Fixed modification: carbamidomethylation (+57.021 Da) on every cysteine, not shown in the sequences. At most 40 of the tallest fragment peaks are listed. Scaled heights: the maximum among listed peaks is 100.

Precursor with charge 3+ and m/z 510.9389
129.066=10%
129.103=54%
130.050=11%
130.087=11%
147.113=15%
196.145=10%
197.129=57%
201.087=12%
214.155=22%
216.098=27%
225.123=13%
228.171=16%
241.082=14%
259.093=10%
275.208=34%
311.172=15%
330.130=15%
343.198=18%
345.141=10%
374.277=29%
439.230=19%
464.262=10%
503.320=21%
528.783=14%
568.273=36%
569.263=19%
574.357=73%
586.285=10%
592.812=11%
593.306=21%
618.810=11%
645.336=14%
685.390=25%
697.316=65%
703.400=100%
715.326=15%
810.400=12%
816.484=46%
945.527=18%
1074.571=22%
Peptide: QLSQEEIEAEVKK - very strong
Modifications: none | Share of listed intensity explained: 90% | Cleavages seen: 10 of 12 | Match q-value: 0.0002 | Residues the ladder does not order: Q1-L2, S3-Q4
Peak labels:
- 147.113: y1 +K
- 275.208: y2 +K
- 374.277: y3 +V
- 503.320: y4 +E
- 574.357: y5 +A
- 703.400: y6 +E
- 816.484: y7 +I
- 945.527: y8 +E
- 1074.571: y9 +E
- 645.336: y11(2+) +SQ
- 586.285: b5
- 715.326: b6 +E
- 129.103: y1-H2O
- 130.087: y1-NH3
- 685.390: y6-H2O
- 343.198: y6-H2O(2+)
- 464.262: y8-H2O(2+)
- 528.783: y9-H2O(2+)
- 592.812: y10-H2O(2+)
- 593.306: y10-NH3(2+)
- 225.123: b2-NH3
- 311.172: b3-H2O
- 439.230: b4-H2O
- 568.273: b5-H2O
- 569.263: b5-NH3
- 697.316: b6-H2O
- 810.400: b7-H2O
- 214.155: a2
- 201.087: internal EA
- 216.098: internal SQ
- 228.171: internal VK
- 241.082: internal EE-H2O
- 259.093: internal EE
- 330.130: internal EAE
- 345.141: internal SQE

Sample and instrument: The sample under study is from Segatella baroniae B14. Sample details: strain: B14; material: cells; medium: M2-B. Digestion protease: trypsin. Spectra were acquired by HCD fragmentation; the instrument was Q Exactive HF.